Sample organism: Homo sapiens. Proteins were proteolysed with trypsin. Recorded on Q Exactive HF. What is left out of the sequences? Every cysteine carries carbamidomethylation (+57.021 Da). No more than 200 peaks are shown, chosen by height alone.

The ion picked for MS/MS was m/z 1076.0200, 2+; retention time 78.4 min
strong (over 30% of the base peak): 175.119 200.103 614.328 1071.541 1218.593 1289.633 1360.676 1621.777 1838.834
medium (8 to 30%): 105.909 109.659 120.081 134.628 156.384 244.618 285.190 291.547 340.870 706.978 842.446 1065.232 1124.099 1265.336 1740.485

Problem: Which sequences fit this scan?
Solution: AGAIGCGGFAAFSAAIDYYLR
Estimated probability: 0.99
Other contenders: nothing close

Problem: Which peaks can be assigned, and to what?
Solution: 120.08: imm F, 175.12: y1, 200.10: b3, 614.33: y4, 842.45: y6, 1071.54: y9, 1218.59: y10, 1289.63: y11, 1360.68: y12, 1621.78: y15, 1838.83: y17

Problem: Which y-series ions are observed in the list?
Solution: y1, y4, y6, y9, y10, y11, y12, y15 and y17.

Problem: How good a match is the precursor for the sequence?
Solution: The mass error is 0.0 ppm, as the calculated m/z is 1076.0200.

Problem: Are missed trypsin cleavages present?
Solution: The peptide contains none.

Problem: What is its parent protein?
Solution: Mitochondrial import inner membrane translocase subunit Tim22 (TIMM22, Q9Y584), residues 174 to 194.